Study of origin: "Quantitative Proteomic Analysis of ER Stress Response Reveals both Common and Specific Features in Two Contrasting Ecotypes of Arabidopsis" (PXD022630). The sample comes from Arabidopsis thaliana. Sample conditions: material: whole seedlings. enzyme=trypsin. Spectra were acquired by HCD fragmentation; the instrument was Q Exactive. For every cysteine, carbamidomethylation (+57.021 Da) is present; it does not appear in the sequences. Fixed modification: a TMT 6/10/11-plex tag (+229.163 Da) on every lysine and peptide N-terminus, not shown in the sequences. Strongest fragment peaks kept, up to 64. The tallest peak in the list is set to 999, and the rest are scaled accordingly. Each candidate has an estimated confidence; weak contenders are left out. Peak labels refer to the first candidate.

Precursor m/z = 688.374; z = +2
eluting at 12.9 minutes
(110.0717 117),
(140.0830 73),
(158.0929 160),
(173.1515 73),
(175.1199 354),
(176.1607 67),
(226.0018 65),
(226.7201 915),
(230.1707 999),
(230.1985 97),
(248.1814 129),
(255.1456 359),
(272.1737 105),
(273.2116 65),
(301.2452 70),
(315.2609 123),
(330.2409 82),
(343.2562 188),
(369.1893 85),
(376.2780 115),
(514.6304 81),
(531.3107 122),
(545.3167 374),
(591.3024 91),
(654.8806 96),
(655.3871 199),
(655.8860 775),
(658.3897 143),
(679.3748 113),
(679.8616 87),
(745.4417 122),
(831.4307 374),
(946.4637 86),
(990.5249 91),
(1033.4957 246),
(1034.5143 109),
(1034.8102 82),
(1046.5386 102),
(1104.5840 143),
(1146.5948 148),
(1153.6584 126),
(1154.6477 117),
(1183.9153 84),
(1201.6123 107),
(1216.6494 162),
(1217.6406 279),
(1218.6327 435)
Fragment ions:
  158.0929 y1-NH3
  175.1199 y1
  230.1707 whole tag
  255.1456 y2-NH3
  272.1737 y2
  315.2609 a1
  343.2562 b1
  369.1893 y3-NH3
  545.3167 b3
  658.3897 b4
  679.3748 precursor-H2O^2+
  679.8616 precursor-NH3^2+
  745.4417 b5
  831.4307 y8
  946.4637 y9
  990.5249 b8
  1033.4957 y10
  1034.5143 y10 isotope
  1104.5840 b9
  1201.6123 b10
Sequences that fit:
1. LSDLSTSGNPR	90%
Mods: only the fixed ones
Matched intensity: 48%
Bond coverage: 8 of 10
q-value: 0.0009
Observed mass: 1374.733 Da